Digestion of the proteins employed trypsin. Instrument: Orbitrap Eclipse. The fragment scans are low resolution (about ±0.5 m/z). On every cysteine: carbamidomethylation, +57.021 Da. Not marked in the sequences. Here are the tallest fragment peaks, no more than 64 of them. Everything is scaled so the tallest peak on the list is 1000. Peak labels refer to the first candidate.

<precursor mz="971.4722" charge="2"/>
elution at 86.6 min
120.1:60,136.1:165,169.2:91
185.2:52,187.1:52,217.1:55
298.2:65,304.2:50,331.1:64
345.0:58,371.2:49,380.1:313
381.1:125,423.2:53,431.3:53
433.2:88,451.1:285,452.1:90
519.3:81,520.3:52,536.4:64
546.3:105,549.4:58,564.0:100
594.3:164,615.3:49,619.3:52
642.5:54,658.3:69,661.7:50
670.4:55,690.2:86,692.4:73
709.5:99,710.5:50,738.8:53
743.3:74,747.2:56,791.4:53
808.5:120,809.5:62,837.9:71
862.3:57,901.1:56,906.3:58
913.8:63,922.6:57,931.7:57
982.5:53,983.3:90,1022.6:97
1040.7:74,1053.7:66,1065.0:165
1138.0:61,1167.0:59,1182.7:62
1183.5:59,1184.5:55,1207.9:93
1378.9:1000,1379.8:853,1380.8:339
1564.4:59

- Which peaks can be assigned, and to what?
  y4 431.3
y5 594.3
y6 709.5
y7 808.5
y9 1022.6
y10 1182.7
y12 1378.9
y12(2+) 690.2
b2 217.1
b3 380.1
b4 451.1
b5 564.0
y6-17 692.4
y7-17 791.4
b4-18 433.2
b5-18 546.3
a4 423.2
a5 536.4
Imm-Y 136.1
b4 13C 452.1
y6 13C 710.5
y7 13C 809.5
y12 13C 1379.8

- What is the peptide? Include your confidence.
  TDYALPVCTLVDYAGQR (prob. 99%)

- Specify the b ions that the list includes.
  b2, b3, b4 and b5.

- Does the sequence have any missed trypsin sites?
  None present.